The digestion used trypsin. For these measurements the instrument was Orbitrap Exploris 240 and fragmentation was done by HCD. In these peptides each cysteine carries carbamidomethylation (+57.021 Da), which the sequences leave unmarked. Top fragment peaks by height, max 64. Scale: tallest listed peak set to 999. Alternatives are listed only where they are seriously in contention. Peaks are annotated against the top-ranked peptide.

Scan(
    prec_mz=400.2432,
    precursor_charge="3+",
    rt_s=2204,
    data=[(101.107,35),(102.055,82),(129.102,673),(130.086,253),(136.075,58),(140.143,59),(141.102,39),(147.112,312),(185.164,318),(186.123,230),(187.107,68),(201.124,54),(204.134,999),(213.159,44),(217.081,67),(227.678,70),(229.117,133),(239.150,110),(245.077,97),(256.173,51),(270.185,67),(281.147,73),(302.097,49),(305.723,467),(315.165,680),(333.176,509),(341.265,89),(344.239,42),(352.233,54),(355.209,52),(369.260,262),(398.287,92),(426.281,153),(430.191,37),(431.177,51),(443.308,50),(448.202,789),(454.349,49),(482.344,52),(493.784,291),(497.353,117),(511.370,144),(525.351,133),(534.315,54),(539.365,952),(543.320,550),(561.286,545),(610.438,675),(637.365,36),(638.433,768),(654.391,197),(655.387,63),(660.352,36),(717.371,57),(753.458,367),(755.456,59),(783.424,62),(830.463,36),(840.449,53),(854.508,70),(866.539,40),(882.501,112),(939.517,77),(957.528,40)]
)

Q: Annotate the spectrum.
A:
147.112 y1
204.134 y2
333.176 y3
448.202 y4
561.286 y5
281.147 y5 2+
660.352 y6
717.371 y7
830.463 y8
493.784 y9 2+
543.320 y10 2+
213.159 b2
369.260 b3
482.344 b4
539.365 b5
270.185 b5 2+
638.433 b6
866.539 b8
129.102 y1-H2O
130.086 y1-NH3
186.123 y2-H2O
187.107 y2-NH3
315.165 y3-H2O
430.191 y4-H2O
431.177 y4-NH3
534.315 y10-H2O 2+
352.233 b3-NH3
185.164 a2
341.265 a3
454.349 a4
511.370 a5
610.438 a6
201.124 int. LD-CO
217.081 int. DE-CO
229.117 int. LD
245.077 int. DE
302.097 int. DEG
426.281 int. VRIG
101.107 imm(K)
102.055 imm(E)

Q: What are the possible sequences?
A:
1. LVRIGVLDEGK (prob. 0.99)

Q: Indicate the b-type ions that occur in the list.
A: b2, b3, b4, b5, b6 and b8.

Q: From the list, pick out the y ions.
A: y1, y2, y3, y4, y5, y6, y7, y8, y9 and y10.

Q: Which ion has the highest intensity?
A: m/z 204.134 is identified as y2, representing the last 2 residues (GK), charge 1+.

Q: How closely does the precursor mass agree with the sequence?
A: Taking 400.2433 as the calculated m/z, the error equals -0.3 ppm.